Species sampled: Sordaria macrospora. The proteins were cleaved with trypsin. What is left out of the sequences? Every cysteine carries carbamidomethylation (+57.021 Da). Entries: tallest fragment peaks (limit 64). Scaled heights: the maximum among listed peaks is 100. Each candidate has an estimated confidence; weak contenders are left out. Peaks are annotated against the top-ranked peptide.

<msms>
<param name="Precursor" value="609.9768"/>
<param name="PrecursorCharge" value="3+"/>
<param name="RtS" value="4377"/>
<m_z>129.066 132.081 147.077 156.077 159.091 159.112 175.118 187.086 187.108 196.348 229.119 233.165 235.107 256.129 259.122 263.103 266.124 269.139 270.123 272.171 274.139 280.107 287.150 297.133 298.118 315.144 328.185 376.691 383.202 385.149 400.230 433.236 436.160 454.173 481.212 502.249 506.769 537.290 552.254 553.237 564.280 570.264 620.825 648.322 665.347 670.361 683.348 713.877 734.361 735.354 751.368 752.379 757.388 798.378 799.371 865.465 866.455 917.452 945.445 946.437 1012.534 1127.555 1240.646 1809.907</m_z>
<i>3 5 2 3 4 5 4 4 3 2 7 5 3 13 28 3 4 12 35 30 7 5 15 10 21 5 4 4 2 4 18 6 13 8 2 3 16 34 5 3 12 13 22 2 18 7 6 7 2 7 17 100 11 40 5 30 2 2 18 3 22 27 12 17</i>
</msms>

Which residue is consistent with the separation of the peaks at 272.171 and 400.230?
Gap 128.059: glutamine (Q), residue mass 128.059.

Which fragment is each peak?
y6 (752.379), b7-H2O (798.378), y4 (537.290), y2 (272.171), y7 (865.465), y9 (1127.555), y8 (1012.534), y10++ (620.825), b2-NH3 (298.118), y3 (400.230), y5 (665.347), b8-H2O (945.445), y8++ (506.769), a2 (287.150), internal SSV-H2O (256.129), b5-H2O (570.264), y9++ (564.280), y10 (1240.646), y13++ (757.388), b2-H2O (297.133), internal SSV (274.139), internal LD (229.119), y11++ (670.361), y6-NH3 (735.354), y12++ (713.877), y7++ (433.236), b6-H2O (683.348), b2 (315.144), internal SV-CO (159.112), b7-NH3 (799.371), internal QH (266.124), y1 (175.118), Imm-W (159.091), internal VLD (328.185), b3-NH3 (385.149), y6++ (376.691), b8-NH3 (946.437), internal SV (187.108), internal DF-CO (235.107), internal DF (263.103), y5-NH3 (648.322), y6-H2O (734.361), y3-NH3 (383.202), internal SQHQ (481.212)

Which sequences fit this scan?
#1 QWSSVLDFISQHQPR - 99%

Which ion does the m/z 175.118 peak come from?
The peak at m/z 175.118 is y1: the last residue (R), charge 1+.

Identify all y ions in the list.
y1, y2, y3, y4, y5, y6, y7, y8, y9, y10, y11, y12 and y13.

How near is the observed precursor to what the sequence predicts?
The calculated value is m/z 609.9761, and the resulting error is +1.2 ppm.